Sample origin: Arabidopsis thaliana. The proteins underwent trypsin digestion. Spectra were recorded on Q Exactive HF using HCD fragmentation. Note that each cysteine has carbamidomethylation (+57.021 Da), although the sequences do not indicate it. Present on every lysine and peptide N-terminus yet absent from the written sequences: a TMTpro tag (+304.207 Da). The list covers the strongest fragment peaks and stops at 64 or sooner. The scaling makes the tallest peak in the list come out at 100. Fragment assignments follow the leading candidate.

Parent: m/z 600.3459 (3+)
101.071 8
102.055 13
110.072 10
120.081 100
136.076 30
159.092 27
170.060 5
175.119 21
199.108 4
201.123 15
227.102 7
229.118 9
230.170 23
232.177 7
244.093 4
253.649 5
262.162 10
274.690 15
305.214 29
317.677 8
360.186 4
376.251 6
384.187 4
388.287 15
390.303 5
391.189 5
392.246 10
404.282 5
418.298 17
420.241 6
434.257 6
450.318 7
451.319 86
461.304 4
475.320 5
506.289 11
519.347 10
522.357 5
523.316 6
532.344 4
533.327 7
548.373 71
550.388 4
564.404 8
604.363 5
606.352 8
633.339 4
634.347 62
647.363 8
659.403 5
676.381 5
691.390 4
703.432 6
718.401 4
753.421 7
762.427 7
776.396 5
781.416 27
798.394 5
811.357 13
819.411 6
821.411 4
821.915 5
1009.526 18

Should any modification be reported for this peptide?
None.

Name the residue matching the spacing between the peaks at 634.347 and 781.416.
The interval measures 147.069 and matches phenylalanine (F), residue mass 147.068.

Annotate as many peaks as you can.
immonium Q 101.071, immonium E 102.055, immonium F 120.081, internal EP-CO 199.108, internal ID-CO 201.123, internal EP 227.102, internal ID 229.118, y2 2+ 274.690, intact tag 305.214, b1 392.246, y1 451.319, b2 506.289, y2 548.373, a3 606.352, b3 634.347, y3-H2O 659.403, a4 753.421, b4 781.416, b6 1009.526

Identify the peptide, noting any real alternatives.
SNQFIDLEPK (very high, 99%)

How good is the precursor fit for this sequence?
The mass error is +2.0 ppm, as the calculated m/z is 600.3447.

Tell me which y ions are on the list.
y1 and y2.